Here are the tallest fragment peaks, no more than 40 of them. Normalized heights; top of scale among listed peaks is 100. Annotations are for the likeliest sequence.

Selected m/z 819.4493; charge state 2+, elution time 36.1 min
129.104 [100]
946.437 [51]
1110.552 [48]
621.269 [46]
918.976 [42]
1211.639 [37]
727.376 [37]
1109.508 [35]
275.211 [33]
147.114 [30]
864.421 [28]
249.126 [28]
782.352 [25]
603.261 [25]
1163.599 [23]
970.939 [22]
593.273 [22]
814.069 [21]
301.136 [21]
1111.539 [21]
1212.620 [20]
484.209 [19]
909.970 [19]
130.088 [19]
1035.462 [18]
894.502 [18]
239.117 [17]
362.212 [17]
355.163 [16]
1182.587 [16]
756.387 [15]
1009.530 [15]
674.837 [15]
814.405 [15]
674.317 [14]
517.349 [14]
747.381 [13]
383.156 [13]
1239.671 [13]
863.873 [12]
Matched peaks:
y1-18: 129.104
y1-17: 130.088
y1: 147.114
b2: 249.126
b3: 362.212
y6: 727.376
y10: 1163.599
ID: TFIIGELHPDDRPK
Reliability: 0.90
Other candidates: -
PTMs: none
Precursor error: +16.3 ppm
Explained intensity: 25%
Bond coverage: 5 of 13
Taxon: Homo sapiens

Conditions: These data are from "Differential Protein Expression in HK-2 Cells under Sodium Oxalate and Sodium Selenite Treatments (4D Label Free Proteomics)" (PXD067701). Origin (species): Homo sapiens. The sample: strain: HK-2; material: cells; treatment: sodium oxalate. The protease here was trypsin. MS2 spectra: HCD, acquired on Q Exactive.